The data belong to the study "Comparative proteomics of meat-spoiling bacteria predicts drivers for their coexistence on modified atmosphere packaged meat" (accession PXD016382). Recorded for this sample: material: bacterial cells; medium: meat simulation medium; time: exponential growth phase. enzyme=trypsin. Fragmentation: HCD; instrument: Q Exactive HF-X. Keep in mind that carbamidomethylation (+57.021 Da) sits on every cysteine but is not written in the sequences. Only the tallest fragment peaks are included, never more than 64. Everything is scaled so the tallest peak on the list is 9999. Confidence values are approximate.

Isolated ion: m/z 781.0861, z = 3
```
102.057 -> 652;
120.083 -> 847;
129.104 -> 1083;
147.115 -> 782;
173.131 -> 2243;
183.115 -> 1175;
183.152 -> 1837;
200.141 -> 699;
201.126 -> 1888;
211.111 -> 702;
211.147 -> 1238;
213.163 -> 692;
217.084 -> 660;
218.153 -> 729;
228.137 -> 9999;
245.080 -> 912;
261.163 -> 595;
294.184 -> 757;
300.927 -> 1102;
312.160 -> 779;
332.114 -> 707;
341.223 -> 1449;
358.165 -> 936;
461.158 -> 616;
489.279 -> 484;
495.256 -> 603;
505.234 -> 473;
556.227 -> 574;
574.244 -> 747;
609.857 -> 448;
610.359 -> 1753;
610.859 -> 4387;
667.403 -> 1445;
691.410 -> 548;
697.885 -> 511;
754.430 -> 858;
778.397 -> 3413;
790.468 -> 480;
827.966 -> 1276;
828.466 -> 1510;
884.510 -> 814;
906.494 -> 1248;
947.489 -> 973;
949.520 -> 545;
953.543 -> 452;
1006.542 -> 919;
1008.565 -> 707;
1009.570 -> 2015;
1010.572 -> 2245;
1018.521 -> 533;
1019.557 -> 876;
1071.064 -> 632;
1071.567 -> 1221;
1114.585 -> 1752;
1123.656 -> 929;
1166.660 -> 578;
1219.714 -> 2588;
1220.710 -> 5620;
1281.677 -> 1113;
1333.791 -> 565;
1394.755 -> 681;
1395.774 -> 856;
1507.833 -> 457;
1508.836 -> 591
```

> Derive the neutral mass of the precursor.
2340.236 Da; that is (m/z − 1.00728) times 3.

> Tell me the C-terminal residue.
K = lysine.

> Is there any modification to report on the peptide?
Modifications to report: none.

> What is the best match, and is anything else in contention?
ISEDELFLLDFLKPWSNFK
Match probability: 0.99

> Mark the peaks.
m/z 102.057: E immonium
m/z 120.083: F immonium
m/z 129.104: y1-H2O
m/z 147.115: y1
m/z 173.131: a2
m/z 183.115: b2-H2O
m/z 201.126: b2
m/z 294.184: y2
m/z 312.160: b3-H2O
m/z 332.114: internal-SED
m/z 358.165: internal-DEL
m/z 461.158: internal-SEDE
m/z 489.279: internal-FLLD
m/z 495.256: y4
m/z 505.234: internal-DELF
m/z 556.227: b5-H2O
m/z 574.244: b5
m/z 697.885: y11^2
m/z 754.430: y12^2
m/z 778.397: y6
m/z 827.966: y13^2
m/z 828.466: y13^2 M+1
m/z 884.510: y14^2
m/z 906.494: y7
m/z 947.489: b8
m/z 1006.542: y16^2
m/z 1071.064: y17^2
m/z 1071.567: y17^2 M+1
m/z 1114.585: y18^2
m/z 1166.660: y9
m/z 1281.677: y10
m/z 1394.755: y11
m/z 1507.833: y12
m/z 1508.836: y12 M+1

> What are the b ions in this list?
b2, b5 and b8.

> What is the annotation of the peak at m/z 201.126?
m/z 201.126 is labelled b2, which refers to the first 2 residues (IS), charge 1+.

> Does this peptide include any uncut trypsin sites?
The peptide contains none.

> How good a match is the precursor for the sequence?
With a calculated m/z of 781.0753, the error comes to +13.8 ppm.